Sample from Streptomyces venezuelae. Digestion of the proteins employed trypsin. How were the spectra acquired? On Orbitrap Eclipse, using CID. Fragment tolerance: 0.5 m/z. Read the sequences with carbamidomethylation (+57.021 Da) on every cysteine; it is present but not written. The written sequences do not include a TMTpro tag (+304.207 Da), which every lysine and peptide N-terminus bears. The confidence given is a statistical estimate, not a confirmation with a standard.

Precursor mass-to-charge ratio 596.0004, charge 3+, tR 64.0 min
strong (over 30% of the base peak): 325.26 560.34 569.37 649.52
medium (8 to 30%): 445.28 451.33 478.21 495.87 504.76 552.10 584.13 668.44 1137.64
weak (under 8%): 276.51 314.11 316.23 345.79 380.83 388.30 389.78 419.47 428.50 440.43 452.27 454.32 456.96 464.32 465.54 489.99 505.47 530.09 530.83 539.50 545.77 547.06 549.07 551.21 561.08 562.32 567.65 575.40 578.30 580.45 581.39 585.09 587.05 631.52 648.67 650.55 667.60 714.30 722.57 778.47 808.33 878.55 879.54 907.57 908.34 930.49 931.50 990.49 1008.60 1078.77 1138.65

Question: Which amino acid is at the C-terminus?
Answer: That is lysine (K).

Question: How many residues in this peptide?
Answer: 10 residues.

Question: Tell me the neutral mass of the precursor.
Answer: By the relation M = (m/z − 1.00728) × 3, M is 1784.979 Da.

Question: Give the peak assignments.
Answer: 451.33 y1 +K, 649.52 y3 +PT, 325.26 y3 2+, 389.78 y4 2+ +E, 440.43 y5 2+ +T, 808.33 b4, 907.57 b5 +V, 454.32 b5 2+, 1008.60 b6 +T, 504.76 b6 2+, 1137.64 b7 +E, 569.37 b7 2+, 668.44 b9 2+ +PT, 631.52 y3-H2O, 445.28 b5-H2O 2+, 495.87 b6-H2O 2+, 560.34 b7-H2O 2+, 452.27 y1 13C, 650.55 y3 13C, 1138.65 b7 13C

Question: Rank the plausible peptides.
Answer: TEWSVTEPTK [confident, 99%]

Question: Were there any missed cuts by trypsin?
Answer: Count: 0.

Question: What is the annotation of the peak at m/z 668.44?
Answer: m/z 668.44 is assigned as b9 2+, that is, the first 9 residues (TEWSVTEPT), charge 2+.

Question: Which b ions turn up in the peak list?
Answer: b4, b5, b6, b7 and b9.